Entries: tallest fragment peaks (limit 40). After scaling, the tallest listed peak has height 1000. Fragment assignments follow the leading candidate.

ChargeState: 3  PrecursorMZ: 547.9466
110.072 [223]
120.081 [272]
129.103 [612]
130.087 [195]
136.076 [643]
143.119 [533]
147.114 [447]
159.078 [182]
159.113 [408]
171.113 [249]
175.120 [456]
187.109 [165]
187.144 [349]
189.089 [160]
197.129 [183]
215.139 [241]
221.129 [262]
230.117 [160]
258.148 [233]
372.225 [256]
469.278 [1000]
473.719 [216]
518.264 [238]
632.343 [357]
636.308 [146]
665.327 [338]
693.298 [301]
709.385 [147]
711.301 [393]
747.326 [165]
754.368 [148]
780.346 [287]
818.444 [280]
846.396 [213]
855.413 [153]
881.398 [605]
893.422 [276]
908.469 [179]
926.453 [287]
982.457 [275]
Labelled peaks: 147.11 is y1, 372.23 is y3, 469.28 is y4, 632.34 is y5, 818.44 is y7, 711.30 is b8, 129.10 is y1-H2O, 130.09 is y1-NH3, 258.15 is y2-NH3, 693.30 is b8-H2O, 893.42 is b10-H2O, 110.07 is H immonium, 136.08 is Y immonium
Likeliest peptide: AGVHSGDSISVYPPQK
Assignment confidence: 0.90
Formula: C72H112N20O24; Calculated mass: 1640.8158 Da; Error: +1.3 ppm; Backbone bonds with an ion: 6 of 15

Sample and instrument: Proteolytic enzyme: trypsin. Note that the data were acquired on Q Exactive HF with HCD fragmentation.